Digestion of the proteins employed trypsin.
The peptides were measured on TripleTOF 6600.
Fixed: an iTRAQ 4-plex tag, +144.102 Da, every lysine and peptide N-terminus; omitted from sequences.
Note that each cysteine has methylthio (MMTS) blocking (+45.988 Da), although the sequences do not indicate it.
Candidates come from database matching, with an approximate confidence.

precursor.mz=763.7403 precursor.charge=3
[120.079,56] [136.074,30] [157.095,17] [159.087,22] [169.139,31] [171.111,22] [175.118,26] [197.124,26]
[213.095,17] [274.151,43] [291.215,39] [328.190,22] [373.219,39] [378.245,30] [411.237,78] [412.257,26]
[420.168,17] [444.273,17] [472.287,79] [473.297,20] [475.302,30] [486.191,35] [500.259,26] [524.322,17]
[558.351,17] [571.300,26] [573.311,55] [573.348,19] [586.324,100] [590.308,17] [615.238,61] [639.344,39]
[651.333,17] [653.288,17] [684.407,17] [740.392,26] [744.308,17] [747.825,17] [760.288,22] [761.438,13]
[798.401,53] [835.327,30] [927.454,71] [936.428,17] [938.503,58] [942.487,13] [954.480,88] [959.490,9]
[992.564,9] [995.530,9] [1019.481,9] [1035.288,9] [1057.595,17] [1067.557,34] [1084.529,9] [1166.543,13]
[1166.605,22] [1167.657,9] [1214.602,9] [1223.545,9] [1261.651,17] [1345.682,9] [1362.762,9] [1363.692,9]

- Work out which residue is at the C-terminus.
  Arginine (R).

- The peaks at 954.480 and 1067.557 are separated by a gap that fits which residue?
  A difference of 113.077 is observed; it matches leucine or isoleucine (L/I), residue mass 113.084.

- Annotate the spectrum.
  y1	175.118
b1	274.151
b2	373.219
b3	472.287
b4	586.324
b6	798.401
b7	927.454
y8	954.480
y9	1067.557
y10	1166.605
y12	1362.762

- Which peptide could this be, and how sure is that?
  EVVNPDEPVVIGEELDHVR, probability 99%

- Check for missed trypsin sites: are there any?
  No site was missed.

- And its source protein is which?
  3-hydroxyisobutyryl-CoA hydrolase (COLO4_33761, A0A1R3GRJ8), residues 4 to 22.

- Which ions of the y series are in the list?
  y1, y8, y9, y10 and y12.